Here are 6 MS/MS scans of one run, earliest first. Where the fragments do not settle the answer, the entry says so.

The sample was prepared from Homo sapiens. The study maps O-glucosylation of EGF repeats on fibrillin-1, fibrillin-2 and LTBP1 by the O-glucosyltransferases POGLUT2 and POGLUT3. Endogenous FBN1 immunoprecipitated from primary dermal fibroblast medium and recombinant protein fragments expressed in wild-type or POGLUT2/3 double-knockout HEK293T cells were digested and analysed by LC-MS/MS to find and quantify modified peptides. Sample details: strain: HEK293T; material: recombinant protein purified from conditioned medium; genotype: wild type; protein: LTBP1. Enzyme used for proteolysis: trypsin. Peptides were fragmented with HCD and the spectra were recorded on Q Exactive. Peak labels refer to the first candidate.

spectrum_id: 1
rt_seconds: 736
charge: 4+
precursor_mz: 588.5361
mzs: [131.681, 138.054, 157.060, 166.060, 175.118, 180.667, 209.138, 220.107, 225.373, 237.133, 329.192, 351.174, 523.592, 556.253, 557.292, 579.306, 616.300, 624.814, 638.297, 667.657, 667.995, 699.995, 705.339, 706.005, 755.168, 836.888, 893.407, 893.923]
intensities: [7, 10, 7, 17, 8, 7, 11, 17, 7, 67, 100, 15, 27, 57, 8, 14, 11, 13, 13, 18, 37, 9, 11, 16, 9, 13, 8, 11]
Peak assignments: y(1) +R 175.118, y(3) +PG 329.192, y(6) +GHD 638.297, y(11)^2 624.814, y(19)^3 705.339, b(2) +VH 237.133, b(3) +N 351.174, y(11)-NH3^2 616.300, a(2) 209.138
Rank 1: VHNPGHSHVHLPERN[+0.9840]GHDPGR at M+1, 80%

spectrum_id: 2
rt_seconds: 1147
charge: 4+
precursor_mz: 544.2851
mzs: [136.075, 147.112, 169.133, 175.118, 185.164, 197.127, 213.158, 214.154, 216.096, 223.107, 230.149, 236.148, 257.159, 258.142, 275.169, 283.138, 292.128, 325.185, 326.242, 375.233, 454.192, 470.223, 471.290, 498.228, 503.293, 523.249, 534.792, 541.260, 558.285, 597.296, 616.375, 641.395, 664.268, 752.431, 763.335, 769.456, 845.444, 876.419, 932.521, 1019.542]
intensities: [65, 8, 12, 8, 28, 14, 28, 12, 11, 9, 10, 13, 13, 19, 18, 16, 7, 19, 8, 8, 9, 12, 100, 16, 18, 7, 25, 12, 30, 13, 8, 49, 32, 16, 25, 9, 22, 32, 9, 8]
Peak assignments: y(1) +K 147.112, y(2) +Q 275.169, y(4) +PV 471.290, y(4)^2 236.148, y(6) +GL 641.395, y(7) +Q 769.456, y(8) +Y 932.521, y(9) +S 1019.542, b(2) +TK 230.149, b(5) +EAQ 558.285, y(2)-H2O 257.159, y(2)-NH3 258.142, y(7)-NH3 752.431, b(5)-NH3 541.260, PV-CO internal 169.133, PV internal 197.127, QS internal 216.096, QPG internal 283.138, YQ internal 292.128, PVQ internal 325.185, PGQSQ internal 498.228, PGQSQV internal 597.296, Y immonium 136.075
Rank 1: TKEAQPGQSQVSYQGLPVQK at M+1, 90%

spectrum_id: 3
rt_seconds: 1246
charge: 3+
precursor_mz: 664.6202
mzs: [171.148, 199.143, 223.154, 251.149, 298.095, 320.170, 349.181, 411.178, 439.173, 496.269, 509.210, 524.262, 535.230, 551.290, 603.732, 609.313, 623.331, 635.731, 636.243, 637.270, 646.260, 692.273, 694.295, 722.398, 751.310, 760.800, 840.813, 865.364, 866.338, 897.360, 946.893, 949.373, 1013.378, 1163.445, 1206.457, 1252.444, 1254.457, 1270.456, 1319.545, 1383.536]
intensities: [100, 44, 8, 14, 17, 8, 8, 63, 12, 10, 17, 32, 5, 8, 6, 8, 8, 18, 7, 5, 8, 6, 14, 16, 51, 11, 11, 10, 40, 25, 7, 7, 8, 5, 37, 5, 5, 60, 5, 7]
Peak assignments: y(3) +SSR 349.181, y(4) +C[+57.0215] 509.210, y(5) +Q 637.270, y(6) +G 694.295, y(7) +G 751.310, y(8) +N[+0.9840] 866.338, y(9) +M[+15.9949] 1013.378, y(11) +PC[+57.0215] 1270.456, y(11)^2 635.731, y(12) +L 1383.536, y(12)^2 692.273, y(13)^2 +H 760.800, y(14)^2 +C[+57.0215] 840.813, y(15)^2 +I 897.360, y(16)^2 +V 946.893, b(2) +VV 199.143, b(5) +IC[+57.0215]H 609.313, b(6) +L 722.398, y(9)-CH4SO 949.373, y(11)-CH4SO 1206.457, y(11)-H2O 1252.444, y(11)-CH4SO^2 603.732, y(12)-CH4SO 1319.545, y(15)-CH4SO^2 865.364, a(2) 171.148, HL-CO internal 223.154, HL internal 251.149, C[+57.0215]H internal 298.095, IC[+57.0215]H internal 411.178, IC[+57.0215]HL internal 524.262
Rank 1: VVIC[+57.0215]HLPC[+57.0215]M[+15.9949]N[+0.9840]GGQC[+57.0215]SSR, 95%

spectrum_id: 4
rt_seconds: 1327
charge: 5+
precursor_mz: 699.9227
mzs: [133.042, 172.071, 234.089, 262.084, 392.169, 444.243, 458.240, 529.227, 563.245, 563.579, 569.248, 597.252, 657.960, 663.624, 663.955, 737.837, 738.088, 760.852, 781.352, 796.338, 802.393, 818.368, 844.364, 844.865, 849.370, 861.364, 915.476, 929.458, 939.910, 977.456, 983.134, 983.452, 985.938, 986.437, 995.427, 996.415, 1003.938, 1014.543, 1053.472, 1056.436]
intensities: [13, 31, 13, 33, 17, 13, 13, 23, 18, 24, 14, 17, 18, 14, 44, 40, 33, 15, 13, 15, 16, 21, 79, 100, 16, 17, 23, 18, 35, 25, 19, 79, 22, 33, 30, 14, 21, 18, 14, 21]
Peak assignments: y(3) +GC[+57.0215]R 392.169, y(4) +H 529.227, y(8) 929.458, y(13)^2 760.852, y(14)^2 +D 818.368, y(16)^2 +NE 939.910, y(17)^2 +Q 1003.938, y(18)^2 +V 1053.472, b(7) 802.393, b(8) +I 915.476, b(8)^2 458.240, b(9) +V 1014.543, y(17)-NH3^2 995.427, C(cam) immonium 133.042
Rank 1: GKKEEETIVC[+57.0215]NTVQNEDGFSHYSLTVHGC[+57.0215]R at M+1, 80%; alternatively GKKEEETIVC[+57.0215]N[+0.9840]TVQNEDGFSHYSLTVHGC[+57.0215]R, 10%
A deamidated peptide is hard to tell from a heavier isotope of the unmodified one.

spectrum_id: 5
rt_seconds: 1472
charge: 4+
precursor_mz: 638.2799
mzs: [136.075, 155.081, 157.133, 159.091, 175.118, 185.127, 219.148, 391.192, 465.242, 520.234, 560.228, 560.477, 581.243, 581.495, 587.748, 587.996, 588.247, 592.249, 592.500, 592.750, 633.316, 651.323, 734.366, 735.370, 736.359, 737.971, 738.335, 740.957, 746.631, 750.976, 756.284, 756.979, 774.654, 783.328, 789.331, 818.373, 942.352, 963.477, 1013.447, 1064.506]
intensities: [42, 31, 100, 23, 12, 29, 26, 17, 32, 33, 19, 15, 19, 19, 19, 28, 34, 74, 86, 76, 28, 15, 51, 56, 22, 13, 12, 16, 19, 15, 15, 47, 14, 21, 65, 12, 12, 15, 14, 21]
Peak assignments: y(4) 465.242, y(5) +W 651.323, y(16)^2 942.352, y(19)^3 +LSK 737.971, y(20)^3 +G 756.979, y(21)^3 +P 789.331, y(21)^4 592.249, b(2) +AL 185.127, y(3)-NH3 391.192, a(2) 157.133, W immonium 159.091, y(21)^4 13C 592.500, y(21)^4 13C2 592.750
Rank 1: ALPGLSKQEDC[+57.0215]C[+57.0215]GTVGTSWGFNK with a calcium ion in place of two protons (+37.947 Da) (unlocalised), 40%

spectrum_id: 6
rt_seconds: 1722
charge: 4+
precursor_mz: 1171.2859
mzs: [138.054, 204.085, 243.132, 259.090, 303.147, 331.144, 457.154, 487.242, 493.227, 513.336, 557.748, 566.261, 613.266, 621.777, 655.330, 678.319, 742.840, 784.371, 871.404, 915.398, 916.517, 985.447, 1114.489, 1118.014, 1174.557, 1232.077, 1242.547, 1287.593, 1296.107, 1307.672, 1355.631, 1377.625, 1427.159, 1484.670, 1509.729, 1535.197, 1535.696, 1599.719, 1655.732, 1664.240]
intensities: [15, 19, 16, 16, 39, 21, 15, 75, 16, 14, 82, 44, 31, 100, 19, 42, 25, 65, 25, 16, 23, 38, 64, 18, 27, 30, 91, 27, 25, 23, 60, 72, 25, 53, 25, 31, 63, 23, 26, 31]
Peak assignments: y(5) 513.336, y(11) 1307.672, y(13) +SD 1509.729, y(18)^2 1118.014, y(19)^2 +L 1174.557, y(20)^2 +D 1232.077, y(21)^2 +Q 1296.107, y(22)^2 +Y 1377.625, y(23)^2 +V 1427.159, y(25)^2 +TD 1535.197, y(26)^2 +E 1599.719, y(27)^2 +E 1664.240, b(2) +[+57.0215]-C[+57.0215]I 331.144, b(3) +R 487.242, b(5) +PA 655.330, b(6) +E 784.371, b(7) +S 871.404, b(8) +N 985.447, b(8)^2 493.227, b(9) +E 1114.489, b(9)^2 557.748, b(10) +Q 1242.547, b(10)^2 621.777, b(11) +I 1355.631, b(11)^2 678.319, b(12) +E 1484.670, b(12)^2 742.840, b(15)^2 +ETD 915.398, y(21)-NH3^2 1287.593, y(27)-NH3^2 1655.732, b(10)-NH3^2 613.266, a(2) 303.147, IE internal 243.132, EE internal 259.090, y(25)^2 13C 1535.696
Rank 1: [+57.0215]-C[+57.0215]IRPAESNEQIEETDVYQDLC[+57.0215]WEHLSDEYVC[+57.0215]SRPLVGK, 65%